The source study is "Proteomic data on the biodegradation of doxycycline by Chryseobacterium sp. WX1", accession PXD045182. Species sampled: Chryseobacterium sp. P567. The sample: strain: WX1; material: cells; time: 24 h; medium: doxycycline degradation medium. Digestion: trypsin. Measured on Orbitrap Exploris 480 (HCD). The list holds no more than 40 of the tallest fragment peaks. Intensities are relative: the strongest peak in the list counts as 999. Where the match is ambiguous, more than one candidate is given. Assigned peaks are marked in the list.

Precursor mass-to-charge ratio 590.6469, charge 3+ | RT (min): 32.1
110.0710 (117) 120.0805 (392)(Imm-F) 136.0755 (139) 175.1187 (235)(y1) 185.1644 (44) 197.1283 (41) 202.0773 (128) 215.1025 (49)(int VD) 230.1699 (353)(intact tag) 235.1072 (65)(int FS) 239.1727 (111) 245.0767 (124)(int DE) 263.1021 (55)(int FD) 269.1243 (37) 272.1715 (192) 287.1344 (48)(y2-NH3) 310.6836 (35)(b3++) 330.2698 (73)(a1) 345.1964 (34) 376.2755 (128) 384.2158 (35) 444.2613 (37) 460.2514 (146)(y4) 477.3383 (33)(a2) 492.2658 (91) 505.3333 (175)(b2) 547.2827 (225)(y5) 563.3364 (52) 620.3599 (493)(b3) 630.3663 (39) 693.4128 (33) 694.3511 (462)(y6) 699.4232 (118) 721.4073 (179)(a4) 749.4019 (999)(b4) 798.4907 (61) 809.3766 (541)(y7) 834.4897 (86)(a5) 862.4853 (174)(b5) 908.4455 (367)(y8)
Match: K(tmt)FDEIVDFSGVER
Certainty: almost certain
Formula: C77[13C]4H125N18[15N]O25 | Precursor error: -0.6 ppm | Matched intensity: 79% | Bonds covered: 9 of 12 | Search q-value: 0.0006 | Measured neutral mass: 1768.919 Da